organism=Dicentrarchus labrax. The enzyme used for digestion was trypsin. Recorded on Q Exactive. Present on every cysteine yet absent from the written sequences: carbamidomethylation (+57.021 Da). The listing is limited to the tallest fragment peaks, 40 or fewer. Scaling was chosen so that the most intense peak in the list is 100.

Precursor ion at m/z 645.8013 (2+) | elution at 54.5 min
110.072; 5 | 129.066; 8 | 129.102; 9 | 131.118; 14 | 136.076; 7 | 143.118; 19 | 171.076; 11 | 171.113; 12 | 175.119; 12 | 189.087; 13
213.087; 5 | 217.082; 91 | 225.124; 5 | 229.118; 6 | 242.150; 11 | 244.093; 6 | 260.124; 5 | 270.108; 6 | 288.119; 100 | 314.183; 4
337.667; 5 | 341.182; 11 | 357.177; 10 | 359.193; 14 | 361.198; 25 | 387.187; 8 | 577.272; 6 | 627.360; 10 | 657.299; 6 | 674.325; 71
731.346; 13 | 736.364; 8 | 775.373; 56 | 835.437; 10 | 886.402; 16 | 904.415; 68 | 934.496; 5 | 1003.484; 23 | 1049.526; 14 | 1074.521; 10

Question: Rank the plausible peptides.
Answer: TDAVETPSEWR
Confidence: 0.99

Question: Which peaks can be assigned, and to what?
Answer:
- 288.119: b3
- 217.082: b2
- 674.325: y5
- 904.415: y7
- 775.373: y6
- 361.198: y2
- 1003.484: y8
- 143.118: int(AV-CO)
- 886.402: y7-H2O
- 359.193: a4
- 189.087: a2
- 175.119: y1
- 171.113: int(AV)
- 1074.521: y9
- 387.187: b4
- 270.108: b3-H2O
- 657.299: y5-NH3
- 577.272: y4
- 229.118: int(VE)
- 337.667: y5++
- 260.124: a3
Likely interfering peptide: IQDVVNMATTAK/2 at m/z 645.84, with b2 242.150, b3 357.177, y7 736.364, y8 835.437, y9 934.496, y10 1049.526